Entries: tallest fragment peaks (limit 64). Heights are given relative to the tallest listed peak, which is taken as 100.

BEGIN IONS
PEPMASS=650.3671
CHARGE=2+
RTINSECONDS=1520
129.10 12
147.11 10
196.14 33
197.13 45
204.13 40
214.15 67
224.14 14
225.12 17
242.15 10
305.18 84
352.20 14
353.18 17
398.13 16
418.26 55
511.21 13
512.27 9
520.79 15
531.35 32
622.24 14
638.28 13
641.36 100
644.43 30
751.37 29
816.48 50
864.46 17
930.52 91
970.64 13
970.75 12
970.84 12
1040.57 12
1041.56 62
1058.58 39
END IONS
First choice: QLQNGDLLLTGK (almost certain)
Mods: none
Chemical formula: C56H98N16O19
Theoretical neutral mass: 1298.7194 Da
Precursor mass error: +0.2 ppm
Backbone bonds with an ion: 9 of 11
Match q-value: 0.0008
Protein match: Uncharacterized protein (SS50377_12690, V6M1W4)
Position in protein: 306-317
What each peak is: y1 (147.11); y2 (204.13); y3 (305.18); y4 (418.26); y5 (531.35); y6 (644.43); y8 (816.48); y9 (930.52); y10 (1058.58); b2 (242.15); y1-H2O (129.10); y10-H2O (1040.57); y10-NH3 (1041.56); y10-H2O++ (520.79); b2-H2O (224.14); b2-NH3 (225.12); b3-H2O (352.20); b3-NH3 (353.18); b6-H2O (638.28); b7-H2O (751.37); b8-H2O (864.46); a2 (214.15); parent-H2O++ (641.36)

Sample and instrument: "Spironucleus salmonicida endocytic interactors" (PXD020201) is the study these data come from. Sample: Spironucleus salmonicida. Sample details: extract: native anti-HA co-immunoprecipitation eluate. Protein cleavage by trypsin. The experiment used Orbitrap Fusion Lumos as its mass spectrometer.